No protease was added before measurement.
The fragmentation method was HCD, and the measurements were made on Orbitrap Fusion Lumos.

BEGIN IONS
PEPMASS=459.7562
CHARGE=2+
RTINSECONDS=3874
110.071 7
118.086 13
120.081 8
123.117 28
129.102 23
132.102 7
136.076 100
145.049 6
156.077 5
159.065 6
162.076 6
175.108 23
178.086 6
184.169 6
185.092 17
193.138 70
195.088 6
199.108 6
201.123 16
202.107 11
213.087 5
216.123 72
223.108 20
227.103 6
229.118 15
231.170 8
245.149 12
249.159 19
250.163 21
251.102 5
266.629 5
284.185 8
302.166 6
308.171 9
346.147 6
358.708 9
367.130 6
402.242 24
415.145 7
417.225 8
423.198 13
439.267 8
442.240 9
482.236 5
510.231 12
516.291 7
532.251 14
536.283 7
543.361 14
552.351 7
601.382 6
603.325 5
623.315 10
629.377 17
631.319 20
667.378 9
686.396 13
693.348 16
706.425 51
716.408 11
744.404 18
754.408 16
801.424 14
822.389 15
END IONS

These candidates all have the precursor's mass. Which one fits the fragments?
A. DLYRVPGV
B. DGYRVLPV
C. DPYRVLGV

C, namely DPYRVLGV.

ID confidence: very strong, 99%
Fragment matches: 118.086 -> y1+ | 175.108 -> y2+ | 543.361 -> y5+ | 706.425 -> y6+ | 402.242 -> y7++ | 213.087 -> b2+ | 532.251 -> b4+ | 266.629 -> b4++ | 631.319 -> b5+ | 744.404 -> b6+ | 801.424 -> b7+ | 185.092 -> a2+ | 603.325 -> a5+ | 716.408 -> a6+ | 417.225 -> internal PYR | 516.291 -> internal PYRV | 629.377 -> internal PYRVL | 686.396 -> internal PYRVLG | 136.076 -> imm Y